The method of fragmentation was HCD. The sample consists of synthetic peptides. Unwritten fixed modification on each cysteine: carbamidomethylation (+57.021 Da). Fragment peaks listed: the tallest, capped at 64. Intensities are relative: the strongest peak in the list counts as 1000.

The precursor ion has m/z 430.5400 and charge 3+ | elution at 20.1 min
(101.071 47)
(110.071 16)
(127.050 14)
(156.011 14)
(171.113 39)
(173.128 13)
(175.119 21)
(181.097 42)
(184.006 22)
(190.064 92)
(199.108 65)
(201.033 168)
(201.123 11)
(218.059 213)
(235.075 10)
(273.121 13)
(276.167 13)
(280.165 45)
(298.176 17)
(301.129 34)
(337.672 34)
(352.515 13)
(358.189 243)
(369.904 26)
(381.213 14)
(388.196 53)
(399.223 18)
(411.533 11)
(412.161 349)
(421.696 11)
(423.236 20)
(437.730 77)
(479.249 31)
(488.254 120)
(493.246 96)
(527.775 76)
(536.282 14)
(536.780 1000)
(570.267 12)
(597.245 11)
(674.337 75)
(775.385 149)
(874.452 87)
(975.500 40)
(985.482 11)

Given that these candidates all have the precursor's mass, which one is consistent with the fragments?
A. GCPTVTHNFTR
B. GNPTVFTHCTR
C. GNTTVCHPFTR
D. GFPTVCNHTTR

Answer: A
b and y ions matched in the spectrum: 13 for A, 2 for B, 4 for C and 2 for D.

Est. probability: 0.99
Interpreted peaks: 110.071 imm(H), 171.113 internal PT-28, 173.128 internal TV-28, 175.119 y1, 181.097 internal PT-18, 190.064 a2, 199.108 internal PT, 201.123 internal TV, 218.059 b2, 276.167 y2, 280.165 internal PTV-18, 298.176 internal PTV, 337.672 y5^2+, 358.189 y9^3+, 388.196 y6^2+, 399.223 internal PTVT, 411.533 y10^3+, 423.236 y3, 437.730 y7^2+, 479.249 y8-18^2+, 488.254 y8^2+, 527.775 y9-18^2+, 536.282 internal PTVTH, 536.780 y9^2+, 674.337 y5, 775.385 y6, 874.452 y7, 975.500 y8